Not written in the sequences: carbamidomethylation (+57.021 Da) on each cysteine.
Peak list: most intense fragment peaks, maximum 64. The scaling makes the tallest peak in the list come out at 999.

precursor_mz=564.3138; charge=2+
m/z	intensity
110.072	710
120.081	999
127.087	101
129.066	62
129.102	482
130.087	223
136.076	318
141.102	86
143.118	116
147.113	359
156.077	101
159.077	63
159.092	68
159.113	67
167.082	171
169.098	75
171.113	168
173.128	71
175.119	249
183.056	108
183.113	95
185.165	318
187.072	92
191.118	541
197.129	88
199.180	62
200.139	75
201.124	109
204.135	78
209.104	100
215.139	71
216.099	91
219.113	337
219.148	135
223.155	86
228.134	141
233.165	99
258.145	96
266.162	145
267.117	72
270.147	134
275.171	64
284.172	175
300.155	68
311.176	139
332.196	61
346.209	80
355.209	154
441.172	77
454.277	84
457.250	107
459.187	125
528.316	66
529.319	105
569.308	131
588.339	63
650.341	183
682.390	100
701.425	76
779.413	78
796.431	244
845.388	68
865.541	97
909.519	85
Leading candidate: AFINIDVAHK (99%)
Formula: C52H82N14O14
Calculated mass: 1126.6135 Da
Error: -0.4 ppm
Bond coverage: 8 of 9
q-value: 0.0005
Measured neutral mass: 1126.613 Da
Order taken from the database: A1-F2
Annotation: 147.113 y(1); 284.172 y(2); 355.209 y(3); 454.277 y(4); 569.308 y(5); 682.390 y(6); 796.431 y(7); 909.519 y(8); 219.113 b(2); 332.196 b(3); 129.102 y(1)-H2O; 130.087 y(1)-NH3; 266.162 y(2)-H2O; 779.413 y(7)-NH3; 191.118 a(2); 143.118 int(VA-CO); 171.113 int(VA); 200.139 int(IN-CO); 209.104 int(AH); 228.134 int(IN); 110.072 immonium H; 120.081 immonium F

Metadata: Organisms in this study: Spodoptera frugiperda and Trichoplusia ni. Sample conditions: strain: Sf21; material: cells; extract: tryptic peptides, high pH reversed-phase prefractionated; method: MaxQuant Andromeda peak list, HCD FTMS. Proteolytic enzyme: trypsin. These are deconvoluted peaks, so an ion of higher charge, the precursor included, can appear at its 1+ m/z.